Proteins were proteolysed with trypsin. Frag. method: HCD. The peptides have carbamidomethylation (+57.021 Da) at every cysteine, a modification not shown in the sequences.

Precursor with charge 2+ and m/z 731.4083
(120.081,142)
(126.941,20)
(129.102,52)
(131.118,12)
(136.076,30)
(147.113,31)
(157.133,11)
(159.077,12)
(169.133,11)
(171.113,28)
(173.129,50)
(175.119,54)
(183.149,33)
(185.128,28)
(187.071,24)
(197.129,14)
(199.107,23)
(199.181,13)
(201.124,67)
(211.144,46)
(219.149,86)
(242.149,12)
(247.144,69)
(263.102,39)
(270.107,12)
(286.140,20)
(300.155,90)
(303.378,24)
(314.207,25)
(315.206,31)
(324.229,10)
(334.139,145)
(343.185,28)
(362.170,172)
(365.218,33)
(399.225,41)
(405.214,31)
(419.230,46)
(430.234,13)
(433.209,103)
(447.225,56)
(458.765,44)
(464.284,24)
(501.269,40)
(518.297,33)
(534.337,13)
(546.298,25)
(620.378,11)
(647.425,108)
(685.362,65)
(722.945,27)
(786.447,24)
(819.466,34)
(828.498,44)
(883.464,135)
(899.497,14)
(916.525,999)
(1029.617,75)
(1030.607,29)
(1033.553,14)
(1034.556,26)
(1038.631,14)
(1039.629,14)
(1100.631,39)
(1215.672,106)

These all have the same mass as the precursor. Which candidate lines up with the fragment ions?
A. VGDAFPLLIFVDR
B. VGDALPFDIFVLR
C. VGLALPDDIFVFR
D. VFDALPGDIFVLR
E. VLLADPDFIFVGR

D. Match counts for b and y ions: 1 for A, 3 for B, 1 for C, 13 for D and 1 for E.

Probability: 98%
Annotation:
175.12 y1
534.34 y4
647.43 y5
819.47 y7
916.53 y8
458.77 y8++
1029.62 y9
1100.63 y10
1215.67 y11
247.14 b2
362.17 b3
433.21 b4
546.30 b5
899.50 y8-NH3
219.15 a2
405.21 a4
518.30 a5
157.13 internal AL-CO
159.08 internal DA-CO
183.15 internal LP-CO
185.13 internal AL
187.07 internal DA
211.14 internal LP
263.10 internal FD
270.11 internal PGD
286.14 internal GDI
300.16 internal DAL
334.14 internal FDA
447.23 internal FDAL
120.08 immonium F